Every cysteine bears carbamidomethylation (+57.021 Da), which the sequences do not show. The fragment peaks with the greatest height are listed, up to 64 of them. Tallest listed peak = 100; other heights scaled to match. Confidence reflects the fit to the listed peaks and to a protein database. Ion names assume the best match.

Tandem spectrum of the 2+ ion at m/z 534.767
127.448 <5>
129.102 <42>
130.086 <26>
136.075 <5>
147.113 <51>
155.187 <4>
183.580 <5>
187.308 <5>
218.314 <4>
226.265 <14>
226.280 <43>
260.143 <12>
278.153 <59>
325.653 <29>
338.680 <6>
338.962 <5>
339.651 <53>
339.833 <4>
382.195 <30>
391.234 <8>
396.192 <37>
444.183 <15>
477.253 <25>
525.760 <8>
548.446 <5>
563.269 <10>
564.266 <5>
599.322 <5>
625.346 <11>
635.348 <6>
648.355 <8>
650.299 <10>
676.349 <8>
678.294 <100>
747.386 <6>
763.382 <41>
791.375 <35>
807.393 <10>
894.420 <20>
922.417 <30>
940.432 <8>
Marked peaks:
147.113  y1
278.153  y2
391.234  y3
625.346  y5
477.253  y8(2+)
444.183  b4
678.294  b6
339.651  b6(2+)
791.375  b7
396.192  b7(2+)
922.417  b8
129.102  y1-H2O
130.086  y1-NH3
260.143  y2-H2O
650.299  a6
763.382  a7
894.420  a8
525.760  p-H2O(2+)
Best match: DGDRPHLMK (almost certain, 99%)
Mods: none
Chemical formula: C44H73N15O14S
Matched intensity: 72%
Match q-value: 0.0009
Measured neutral mass: 1067.519 Da

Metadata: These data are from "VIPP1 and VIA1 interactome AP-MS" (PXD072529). Organisms in this study: Synechocystis sp. PCC 6803 and Chlamydomonas reinhardtii. Digitonin lysis, anti-VIPP1 (Protein A Dynabeads) or anti-FLAG M2 immunoprecipitation, SDS-PAGE, in-gel reduction, alkylation and trypsin digestion; nano-LC C18 with Orbitrap Exploris 480 FAIMS DDA or Orbitrap Astral DIA. Digest: trypsin. Fragmentation was done with HCD.